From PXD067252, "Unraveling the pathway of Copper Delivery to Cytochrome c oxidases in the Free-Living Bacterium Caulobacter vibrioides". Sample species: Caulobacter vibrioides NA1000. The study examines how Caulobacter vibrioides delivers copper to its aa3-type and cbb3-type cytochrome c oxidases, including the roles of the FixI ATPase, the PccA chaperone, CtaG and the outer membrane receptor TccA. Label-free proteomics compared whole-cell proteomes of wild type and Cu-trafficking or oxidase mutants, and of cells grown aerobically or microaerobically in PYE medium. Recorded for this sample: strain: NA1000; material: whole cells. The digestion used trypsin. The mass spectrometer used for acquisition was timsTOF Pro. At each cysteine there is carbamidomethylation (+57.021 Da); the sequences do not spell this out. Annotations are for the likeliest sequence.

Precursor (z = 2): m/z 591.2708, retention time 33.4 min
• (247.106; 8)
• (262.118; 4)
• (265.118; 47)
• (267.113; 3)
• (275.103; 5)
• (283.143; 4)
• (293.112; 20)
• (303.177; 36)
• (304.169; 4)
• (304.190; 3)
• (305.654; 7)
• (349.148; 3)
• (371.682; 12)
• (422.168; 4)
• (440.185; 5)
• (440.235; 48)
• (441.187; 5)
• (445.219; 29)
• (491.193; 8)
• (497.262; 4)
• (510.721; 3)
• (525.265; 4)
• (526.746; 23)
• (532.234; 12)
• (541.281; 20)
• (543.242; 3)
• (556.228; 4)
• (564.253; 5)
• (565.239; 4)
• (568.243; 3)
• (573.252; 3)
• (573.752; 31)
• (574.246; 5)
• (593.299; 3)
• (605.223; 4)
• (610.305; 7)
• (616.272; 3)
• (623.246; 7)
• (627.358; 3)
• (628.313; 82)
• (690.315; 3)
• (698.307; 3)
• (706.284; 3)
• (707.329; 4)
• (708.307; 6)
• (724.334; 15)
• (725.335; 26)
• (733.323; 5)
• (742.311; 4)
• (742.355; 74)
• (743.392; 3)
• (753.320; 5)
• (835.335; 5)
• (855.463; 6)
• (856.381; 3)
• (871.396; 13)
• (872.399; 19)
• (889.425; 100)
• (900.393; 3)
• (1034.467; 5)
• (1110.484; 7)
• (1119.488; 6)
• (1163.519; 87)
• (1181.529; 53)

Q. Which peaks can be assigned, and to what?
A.
  262.118 internal FN
  265.118 a2
  275.103 b2-H2O
  293.112 b2
  303.177 y3
  305.654 y6-H2O^2
  349.148 internal FNS
  371.682 y7^2
  422.168 b3-H2O
  440.185 b3
  440.235 y4
  445.219 y8^2
  526.746 y9^2
  541.281 y5
  610.305 y6-H2O
  623.246 b5-H2O
  628.313 y6
  725.335 y7-NH3
  742.311 b6
  742.355 y7
  872.399 y8-NH3
  889.425 y8
  1034.467 y9-H2O
  1181.529 parent

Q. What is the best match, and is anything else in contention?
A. {"EYFNSTHGAR": "99%"}

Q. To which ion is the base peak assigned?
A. The peak at m/z 889.425 is the ion y8, which here means the last 8 residues (FNSTHGAR), charge 1+.

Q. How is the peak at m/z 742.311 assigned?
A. m/z 742.311, ion b6, the first 6 residues (EYFNST), charge 1+.